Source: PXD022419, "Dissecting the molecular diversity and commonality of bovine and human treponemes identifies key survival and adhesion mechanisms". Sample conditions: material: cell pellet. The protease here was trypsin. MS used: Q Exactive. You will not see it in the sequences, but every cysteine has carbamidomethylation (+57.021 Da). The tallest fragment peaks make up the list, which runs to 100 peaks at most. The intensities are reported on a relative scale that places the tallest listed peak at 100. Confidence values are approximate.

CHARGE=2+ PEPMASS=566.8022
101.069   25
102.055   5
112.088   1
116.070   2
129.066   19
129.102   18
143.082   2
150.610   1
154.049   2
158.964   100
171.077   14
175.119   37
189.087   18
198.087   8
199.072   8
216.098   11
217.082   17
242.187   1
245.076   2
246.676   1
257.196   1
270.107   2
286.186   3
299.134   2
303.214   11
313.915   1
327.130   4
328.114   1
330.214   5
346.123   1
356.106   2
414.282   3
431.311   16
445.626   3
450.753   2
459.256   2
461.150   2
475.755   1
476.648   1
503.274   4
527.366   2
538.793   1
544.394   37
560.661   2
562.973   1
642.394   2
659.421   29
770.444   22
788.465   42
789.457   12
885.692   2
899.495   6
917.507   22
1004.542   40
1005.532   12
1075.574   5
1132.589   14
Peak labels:
- y1, 175.119
- y2, 303.214
- y3, 431.311
- y4, 544.394
- y5, 659.421
- y5 2+, 330.214
- y6, 788.465
- y7, 917.507
- y7 2+, 459.256
- y8, 1004.542
- y9, 1075.574
- b2, 129.066
- b3, 216.098
- y2-NH3, 286.186
- y3-NH3, 414.282
- y4-NH3, 527.366
- y5-NH3, 642.394
- y7-H2O, 899.495
- b3-H2O, 198.087
- b4-H2O, 327.130
- a2, 101.069
- internal SE-CO, 189.087
- internal SE-H2O, 199.072
- internal SE, 217.082
- internal LK, 242.187
- internal ED, 245.076
- internal KK, 257.196
- internal SEE-H2O, 328.114
- internal SEE, 346.123
- internal SEED, 461.150
- imm. E, 102.055
- imm. R-NH3, 112.088
Best hit: GASEEDLKKR - 99%
Modifications: none; Cleavages seen: 9 of 9; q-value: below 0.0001; Residues the ladder does not order: none